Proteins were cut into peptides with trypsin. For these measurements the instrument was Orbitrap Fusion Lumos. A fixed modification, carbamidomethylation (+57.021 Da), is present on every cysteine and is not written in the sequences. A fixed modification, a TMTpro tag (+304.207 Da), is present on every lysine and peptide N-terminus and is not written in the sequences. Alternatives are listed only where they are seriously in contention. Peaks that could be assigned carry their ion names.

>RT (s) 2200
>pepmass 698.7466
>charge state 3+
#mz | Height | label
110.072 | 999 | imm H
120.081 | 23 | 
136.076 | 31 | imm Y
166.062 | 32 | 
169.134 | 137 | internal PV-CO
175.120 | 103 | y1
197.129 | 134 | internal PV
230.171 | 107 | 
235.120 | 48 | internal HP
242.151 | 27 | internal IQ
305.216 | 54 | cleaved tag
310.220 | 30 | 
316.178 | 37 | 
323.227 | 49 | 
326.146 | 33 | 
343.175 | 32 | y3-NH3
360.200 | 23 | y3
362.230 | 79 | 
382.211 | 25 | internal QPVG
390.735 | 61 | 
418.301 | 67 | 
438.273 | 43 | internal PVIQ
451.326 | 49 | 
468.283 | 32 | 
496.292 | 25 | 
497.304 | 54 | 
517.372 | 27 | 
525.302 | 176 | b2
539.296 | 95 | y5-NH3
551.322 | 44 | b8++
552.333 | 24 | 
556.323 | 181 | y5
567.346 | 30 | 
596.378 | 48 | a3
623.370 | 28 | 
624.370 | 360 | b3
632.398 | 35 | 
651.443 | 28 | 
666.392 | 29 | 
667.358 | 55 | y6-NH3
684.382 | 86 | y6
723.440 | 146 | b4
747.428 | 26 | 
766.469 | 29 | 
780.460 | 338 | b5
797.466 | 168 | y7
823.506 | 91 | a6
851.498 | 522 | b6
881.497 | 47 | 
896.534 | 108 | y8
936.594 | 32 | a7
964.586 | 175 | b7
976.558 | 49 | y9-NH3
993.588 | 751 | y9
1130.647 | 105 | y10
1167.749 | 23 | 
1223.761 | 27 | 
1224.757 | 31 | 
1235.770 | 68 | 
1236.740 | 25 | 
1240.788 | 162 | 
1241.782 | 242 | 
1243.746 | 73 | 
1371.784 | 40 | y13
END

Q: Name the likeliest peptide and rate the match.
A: GYVVGAIHPVIQPVGQR
Assignment confidence: 99%